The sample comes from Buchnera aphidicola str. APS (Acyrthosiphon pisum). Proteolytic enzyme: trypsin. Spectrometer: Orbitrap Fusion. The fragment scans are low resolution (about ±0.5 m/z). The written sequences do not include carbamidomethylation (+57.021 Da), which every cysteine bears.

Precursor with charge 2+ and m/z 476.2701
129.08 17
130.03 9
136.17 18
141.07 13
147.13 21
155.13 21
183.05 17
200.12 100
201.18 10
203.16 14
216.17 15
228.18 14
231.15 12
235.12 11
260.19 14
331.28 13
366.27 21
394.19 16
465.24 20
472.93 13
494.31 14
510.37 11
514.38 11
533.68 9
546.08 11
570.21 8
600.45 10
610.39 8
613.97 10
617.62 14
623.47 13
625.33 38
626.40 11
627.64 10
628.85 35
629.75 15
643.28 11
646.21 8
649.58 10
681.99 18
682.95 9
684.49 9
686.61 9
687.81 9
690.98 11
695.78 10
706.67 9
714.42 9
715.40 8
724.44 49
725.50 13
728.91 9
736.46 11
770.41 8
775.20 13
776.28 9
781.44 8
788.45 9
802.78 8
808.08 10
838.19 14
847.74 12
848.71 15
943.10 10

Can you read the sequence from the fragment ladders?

The neutral mass of the precursor (m/z 476.2701, 2+) is 950.526 Da.

y ladder from the C-terminus, baseline water + proton = 19.018:
y1 147.13: +128.11 = K/Q
y2 260.19: +113.06 = L/I
y3 331.28: +71.09 = A
y4 494.31: +163.03 = Y
y5 625.33: +131.02 = M
y6 724.44: +99.11 = V
Last y -> MH+ (whole peptide): 227.09 = a mass that would fit A + R, or K/Q + V, or L/I + N

Result: [gap 227.09]VMYAL(K/Q), incomplete where a mass is shown. L = Leu or Ile.

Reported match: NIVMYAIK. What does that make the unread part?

- NI: calculated 227.127, observed 227.09
Total: 950.526 Da calculated, 950.526 Da from the precursor.

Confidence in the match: 99%
Matched peaks: 129.08 (y1-H2O), 136.17 (imm(Y)), 147.13 (y1), 200.12 (a2), 228.18 (b2), 260.19 (y2), 331.28 (y3), 494.31 (y4), 625.33 (y5), 626.40 (y5 M+1), 724.44 (y6), 725.50 (y6 M+1), 788.45 (b7-NH3)